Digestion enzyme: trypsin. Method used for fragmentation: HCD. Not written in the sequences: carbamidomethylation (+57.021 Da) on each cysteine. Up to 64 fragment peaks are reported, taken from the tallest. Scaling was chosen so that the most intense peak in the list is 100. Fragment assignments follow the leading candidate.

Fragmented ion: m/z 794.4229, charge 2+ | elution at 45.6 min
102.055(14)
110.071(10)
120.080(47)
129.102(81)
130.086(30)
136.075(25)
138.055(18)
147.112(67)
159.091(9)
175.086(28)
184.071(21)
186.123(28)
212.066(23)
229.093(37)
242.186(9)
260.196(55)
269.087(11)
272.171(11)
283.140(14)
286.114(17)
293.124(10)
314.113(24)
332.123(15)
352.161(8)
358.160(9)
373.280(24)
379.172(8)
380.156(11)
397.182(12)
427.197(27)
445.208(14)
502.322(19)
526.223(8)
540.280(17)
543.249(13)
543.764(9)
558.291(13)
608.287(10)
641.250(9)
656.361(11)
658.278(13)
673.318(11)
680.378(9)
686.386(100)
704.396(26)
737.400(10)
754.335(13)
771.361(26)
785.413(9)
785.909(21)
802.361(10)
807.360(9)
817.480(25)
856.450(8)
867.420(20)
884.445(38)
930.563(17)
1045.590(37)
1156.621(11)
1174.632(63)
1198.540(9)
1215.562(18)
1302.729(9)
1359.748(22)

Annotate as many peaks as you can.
[(686.386, "y5-H2O"), (129.102, "y1-H2O"), (147.112, "y1"), (1174.632, "y9"), (260.196, "y2"), (884.445, "b8"), (229.093, "b2"), (1045.590, "y8"), (130.086, "y1-NH3"), (186.123, "int GK"), (427.197, "int IW[+15.9949]E-H2O"), (771.361, "b7"), (704.396, "y5"), (817.480, "y6"), (314.113, "int W[+15.9949]E-H2O"), (373.280, "y3"), (212.066, "b2-NH3"), (1359.748, "y11"), (785.909, "parent-NH3^2"), (867.420, "b8-NH3"), (502.322, "y4"), (1215.562, "b10"), (930.563, "y7"), (286.114, "b3"), (332.123, "int W[+15.9949]E"), (445.208, "int IW[+15.9949]E"), (102.055, "immonium E"), (543.249, "b5"), (558.291, "int LIW[+15.9949]E"), (658.278, "b6"), (754.335, "b7-NH3"), (397.182, "b4-NH3"), (1156.621, "y9-H2O"), (269.087, "b3-NH3"), (608.287, "b10^2"), (737.400, "y12^2"), (543.764, "b9^2"), (680.378, "y11^2"), (159.091, "immonium W"), (641.250, "b6-NH3"), (1302.729, "y10"), (785.413, "parent-H2O^2"), (358.160, "int EDL"), (1198.540, "b10-NH3"), (242.186, "y2-H2O"), (526.223, "b5-NH3"), (856.450, "a8")]

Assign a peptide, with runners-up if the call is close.
* NNGKEDLIW[+15.9949]EILK: 90%